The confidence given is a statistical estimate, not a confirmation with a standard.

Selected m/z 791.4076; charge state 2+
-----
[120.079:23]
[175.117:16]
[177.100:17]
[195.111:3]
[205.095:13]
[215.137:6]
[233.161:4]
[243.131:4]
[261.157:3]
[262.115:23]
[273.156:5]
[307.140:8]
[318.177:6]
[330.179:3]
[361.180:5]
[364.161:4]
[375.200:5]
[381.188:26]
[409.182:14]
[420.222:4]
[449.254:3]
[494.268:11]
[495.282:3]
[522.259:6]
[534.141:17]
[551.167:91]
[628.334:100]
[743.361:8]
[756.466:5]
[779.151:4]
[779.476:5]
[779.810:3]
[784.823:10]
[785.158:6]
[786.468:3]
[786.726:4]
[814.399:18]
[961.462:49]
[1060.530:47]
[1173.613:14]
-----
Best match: GFGFIVFADPAVADR
Certainty: secure
Error: +1.2 ppm | Matched intensity: 66% | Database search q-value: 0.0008 | Measured neutral mass: 1580.801 Da | Residues the ladder does not order: G1-F2, P10-V12, A13-D14
Explained peaks: 120.079 -> immonium F, 175.117 -> y1, 177.100 -> a2, 205.095 -> b2, 233.161 -> internal FI-28, 261.157 -> internal FI, 262.115 -> b3, 318.177 -> internal GFI, 361.180 -> y3, 381.188 -> a4, 409.182 -> b4, 522.259 -> y10-17^2, 628.334 -> y6, 743.361 -> y7, 814.399 -> y8, 961.462 -> y9, 1060.530 -> y10, 1173.613 -> y11

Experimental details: The sample: organism: Nicotiana benthamiana. The peptides result from digestion with trypsin. MS instrument: Orbitrap Exploris 480 | fragmentation: HCD.